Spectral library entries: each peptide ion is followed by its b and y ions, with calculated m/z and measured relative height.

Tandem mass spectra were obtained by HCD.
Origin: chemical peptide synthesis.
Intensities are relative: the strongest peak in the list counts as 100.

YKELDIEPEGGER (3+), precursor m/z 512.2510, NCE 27
175.119  2 = y(1)
292.166  3 = b(2)
322.654  100 = y(6)^2
325.163  2 = b(5)^2
361.183  2 = y(3)
381.705  3 = b(6)^2
418.204  22 = y(4)
421.208  2 = b(3)
446.227  6 = b(7)^2
534.292  3 = b(4)
547.247  12 = y(5)
644.300  79 = y(6)
649.319  21 = b(5)
762.403  18 = b(6)
773.342  3 = y(7)
891.446  12 = b(7)

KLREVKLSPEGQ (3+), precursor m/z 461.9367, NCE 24
147.076  35 = y(1)
204.098  35 = y(2)
377.750  2 = b(6)^2
430.193  6 = y(4)
434.292  3 = b(7)^2
477.808  14 = b(8)^2
517.225  2 = y(5)
526.335  5 = b(9)^2
527.330  1 = b(4)
571.812  2 = y(10)^2
590.856  86 = b(10)^2
619.367  100 = b(11)^2
626.398  2 = b(5)
954.609  1 = b(8)

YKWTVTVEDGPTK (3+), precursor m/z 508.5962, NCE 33
147.113  14 = y(1)
248.160  3 = y(2)
292.166  10 = b(2)
345.213  14 = y(3)
373.190  3 = y(7)^2
390.208  2 = b(6)^2
402.235  72 = y(4)
478.245  6 = b(3)
517.262  49 = y(5)
579.293  19 = b(4)
646.304  100 = y(6)
678.361  12 = b(5)
745.373  52 = y(7)
779.409  14 = b(6)
846.420  45 = y(8)
945.489  2 = y(9)

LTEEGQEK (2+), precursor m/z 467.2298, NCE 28
147.113  7 = y(1)
215.139  29 = b(2)
410.688  6 = y(7)^2
461.235  14 = y(4)
590.278  25 = y(5)
719.321  100 = y(6)
820.368  47 = y(7)

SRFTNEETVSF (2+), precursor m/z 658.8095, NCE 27
166.086  39 = y(1)
244.140  3 = b(2)
253.118  93 = y(2)
352.187  4 = y(3)
368.175  2 = b(6)^2
432.696  6 = b(7)^2
483.220  17 = b(8)^2
492.257  4 = b(4)
532.754  3 = b(9)^2
576.270  16 = b(10)^2
606.299  6 = b(5)
735.342  13 = b(6)
864.385  30 = b(7)
965.432  61 = b(8)
1064.501  100 = b(9)
1151.533  18 = b(10)

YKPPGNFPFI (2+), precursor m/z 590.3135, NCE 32
132.102  19 = y(1)
279.170  14 = y(2)
292.166  27 = b(2)
376.223  28 = y(3)
402.706  2 = b(7)^2
451.232  8 = b(8)^2
523.292  5 = y(4)
657.336  7 = b(6)
791.409  11 = y(7)
804.404  32 = b(7)
888.461  100 = y(8)
1016.556  3 = y(9)
1048.525  14 = b(9)

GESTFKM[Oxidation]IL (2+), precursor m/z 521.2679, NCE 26
132.102  71 = y(1)
187.071  100 = b(2)
245.186  24 = y(2)
274.103  17 = b(3)
325.661  2 = b(6)^2
334.196  2 = y(5)^2
375.151  3 = b(4)
384.720  4 = y(6)^2
392.221  11 = y(3)
399.179  38 = b(7)^2
428.236  11 = y(7)^2
455.721  11 = b(8)^2
520.316  28 = y(4)
522.219  9 = b(5)
650.314  20 = b(6)
667.385  38 = y(5)
768.432  23 = y(6)
797.350  82 = b(7)
855.464  63 = y(7)
910.434  61 = b(8)

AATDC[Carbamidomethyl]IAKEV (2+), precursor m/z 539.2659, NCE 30
118.086  48 = y(1)
143.081  77 = b(2)
244.129  28 = b(3)
247.129  18 = y(2)
359.156  14 = b(4)
360.191  8 = y(6)^2
375.224  100 = y(3)
446.261  59 = y(4)
468.229  21 = y(8)^2
519.187  11 = b(5)
559.345  32 = y(5)
632.271  14 = b(6)
703.308  17 = b(7)
719.376  64 = y(6)
831.403  10 = b(8)
834.403  49 = y(7)
935.450  67 = y(8)
960.445  35 = b(9)